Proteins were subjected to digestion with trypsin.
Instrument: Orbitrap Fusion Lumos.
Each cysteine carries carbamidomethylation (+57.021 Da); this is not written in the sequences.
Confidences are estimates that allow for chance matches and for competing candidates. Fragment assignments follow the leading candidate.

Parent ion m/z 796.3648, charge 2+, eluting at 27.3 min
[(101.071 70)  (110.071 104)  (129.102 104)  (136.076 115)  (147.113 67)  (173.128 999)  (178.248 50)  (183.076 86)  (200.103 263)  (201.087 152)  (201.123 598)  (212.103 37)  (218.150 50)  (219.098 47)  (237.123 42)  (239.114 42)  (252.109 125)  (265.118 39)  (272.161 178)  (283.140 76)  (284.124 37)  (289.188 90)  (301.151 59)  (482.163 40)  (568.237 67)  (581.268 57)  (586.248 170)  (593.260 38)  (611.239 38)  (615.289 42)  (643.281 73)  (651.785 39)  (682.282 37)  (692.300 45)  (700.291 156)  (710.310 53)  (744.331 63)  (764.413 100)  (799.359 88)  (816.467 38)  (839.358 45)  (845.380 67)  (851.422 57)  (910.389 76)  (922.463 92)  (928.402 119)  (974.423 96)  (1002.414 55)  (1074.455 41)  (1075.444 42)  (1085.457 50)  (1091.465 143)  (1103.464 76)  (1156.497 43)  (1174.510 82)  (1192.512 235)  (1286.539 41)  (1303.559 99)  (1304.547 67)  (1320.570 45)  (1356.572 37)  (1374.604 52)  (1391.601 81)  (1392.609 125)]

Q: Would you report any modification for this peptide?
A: The answer is no.

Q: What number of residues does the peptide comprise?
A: 14 residues.

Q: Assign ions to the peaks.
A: 219.098 is y2 +EA; 586.248 is y5 +HTE; 700.291 is y6 +N; 799.359 is y7 +V; 928.402 is y8 +E; 1091.465 is y9 +Y; 1192.512 is y10 +T; 1320.570 is y11 +Q; 1391.601 is y12 +A; 201.123 is b2 +SI; 272.161 is b3 +A; 201.087 is y2-H2O; 568.237 is y5-H2O; 682.282 is y6-H2O; 910.389 is y8-H2O; 1174.510 is y10-H2O; 651.785 is y11-H2O²⁺; 744.331 is y13-NH3²⁺; 173.128 is a2; 200.103 is int AQ; 237.123 is int TY-CO; 239.114 is int HT; 252.109 is int NH; 265.118 is int TY; 283.140 is int AQT-H2O; 301.151 is int AQT; 101.071 is Imm-Q; 110.071 is Imm-H; 136.076 is Imm-Y; 1392.609 is y12 13C

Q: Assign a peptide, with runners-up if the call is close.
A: SIAQTYEVNHTEEA
Confidence: 99%

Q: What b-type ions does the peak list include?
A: b2 and b3.

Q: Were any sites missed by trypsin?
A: The peptide contains none.

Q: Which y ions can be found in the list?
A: y2, y5, y6, y7, y8, y9, y10, y11 and y12.

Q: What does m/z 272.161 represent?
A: The peak at m/z 272.161 comes from b3, that is, the first 3 residues (SIA), charge 1+.